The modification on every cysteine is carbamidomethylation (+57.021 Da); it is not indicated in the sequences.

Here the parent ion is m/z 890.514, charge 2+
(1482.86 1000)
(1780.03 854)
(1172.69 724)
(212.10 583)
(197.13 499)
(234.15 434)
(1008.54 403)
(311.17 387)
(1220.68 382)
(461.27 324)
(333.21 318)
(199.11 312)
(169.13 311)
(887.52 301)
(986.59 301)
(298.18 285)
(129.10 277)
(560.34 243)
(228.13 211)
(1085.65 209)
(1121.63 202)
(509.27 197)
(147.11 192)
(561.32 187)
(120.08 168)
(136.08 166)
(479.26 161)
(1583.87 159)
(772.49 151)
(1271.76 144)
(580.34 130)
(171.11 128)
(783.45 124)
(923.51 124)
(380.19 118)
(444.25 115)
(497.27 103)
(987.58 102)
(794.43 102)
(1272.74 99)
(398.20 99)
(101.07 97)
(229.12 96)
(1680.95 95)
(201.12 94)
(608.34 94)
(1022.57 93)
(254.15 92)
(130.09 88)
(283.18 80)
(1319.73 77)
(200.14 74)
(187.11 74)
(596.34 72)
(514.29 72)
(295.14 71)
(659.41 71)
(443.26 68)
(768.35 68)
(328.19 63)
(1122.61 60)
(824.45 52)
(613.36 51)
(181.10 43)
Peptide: VPTPNVSVVDLVVQVSK
Match probability: 0.99
PTMs: none
Formula: C80H138N20O25
Backbone bonds with an ion: 15 of 16
Precursor neutral mass: 1779.013 Da
Stretches of unproven order: P4-N5
Annotated peaks: 1482.86 [y14] | 1780.03 [p] | 1172.69 [y11] | 212.10 [internal PN] | 197.13 [b2] | 234.15 [y2] | 1008.54 [b10] | 311.17 [internal PNV] | 1220.68 [b12] | 461.27 [y4] | 333.21 [y3] | 199.11 [internal PT] | 169.13 [a2] | 887.52 [y8] | 986.59 [y9] | 298.18 [b3] | 129.10 [y1-H2O] | 560.34 [y5] | 228.13 [internal VQ] | 1085.65 [y10] | 1121.63 [b11] | 509.27 [b5] | 147.11 [y1] | 772.49 [y7] | 1271.76 [y12] | 580.34 [a6] | 171.11 [internal PT-CO] | 783.45 [y15-H2O(2+)] | 444.25 [y4-NH3] | 497.27 [internal PNVSV] | 794.43 [b8] | 398.20 [internal PNVS] | 101.07 [Q immonium] | 229.12 [internal DL] | 1680.95 [y16] | 201.12 [internal DL-CO] | 608.34 [b6] | 130.09 [y1-NH3] | 200.14 [internal VQ-CO] | 187.11 [internal VS] | 596.34 [internal PNVSVV] | 659.41 [y6] | 443.26 [y4-H2O] | 328.19 [internal VDL] | 181.10 [internal PT-H2O]

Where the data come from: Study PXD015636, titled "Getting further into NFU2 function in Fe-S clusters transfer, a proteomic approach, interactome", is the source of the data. The analysed material came from Arabidopsis thaliana. The sample: material: aerial tissues of seedlings; time: 2 weeks old; extract: anti-GFP co-immunoprecipitation after formaldehyde crosslinking. The sample was digested using trypsin. The instrument was Q Exactive. Fragment m/z values are singly charged equivalents where a charge could be assigned, and as recorded otherwise.